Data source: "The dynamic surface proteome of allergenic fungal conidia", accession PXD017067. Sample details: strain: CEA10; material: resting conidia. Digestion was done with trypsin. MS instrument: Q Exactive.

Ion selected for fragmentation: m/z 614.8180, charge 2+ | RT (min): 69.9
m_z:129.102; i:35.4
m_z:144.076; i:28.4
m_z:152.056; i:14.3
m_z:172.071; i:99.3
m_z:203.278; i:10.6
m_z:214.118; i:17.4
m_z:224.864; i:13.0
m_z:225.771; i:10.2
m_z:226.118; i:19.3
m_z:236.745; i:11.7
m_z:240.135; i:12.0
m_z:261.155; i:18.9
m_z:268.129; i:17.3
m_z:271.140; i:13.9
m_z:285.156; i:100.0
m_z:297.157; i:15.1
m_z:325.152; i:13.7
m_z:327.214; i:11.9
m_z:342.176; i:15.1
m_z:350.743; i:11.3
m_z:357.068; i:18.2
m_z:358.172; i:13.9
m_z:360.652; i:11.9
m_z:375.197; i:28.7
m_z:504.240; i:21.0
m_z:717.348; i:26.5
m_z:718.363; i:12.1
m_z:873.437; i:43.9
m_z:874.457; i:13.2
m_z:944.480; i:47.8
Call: NGLAGVNVENNK (prob. 0.99)
Mods: none; Molecular formula: C50H85N17O19; Calculated mass: 1227.6208 Da; Error: +0.6 ppm; Matched intensity: 73%; Backbone bonds with an ion: 7 of 11; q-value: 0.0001; Protein: Uncharacterized protein (AFUA_4G09310, Q4WPH8); Position in protein: 161-172
Peak assignments: 261.155 (y2), 375.197 (y3), 504.240 (y4), 717.348 (y6), 873.437 (y8), 944.480 (y9), 172.071 (b2), 285.156 (b3), 129.102 (y1-18), 358.172 (y3-17), 268.129 (b3-17), 144.076 (a2), 214.118 (int VN), 271.140 (int GVN), 342.176 (int AGVN)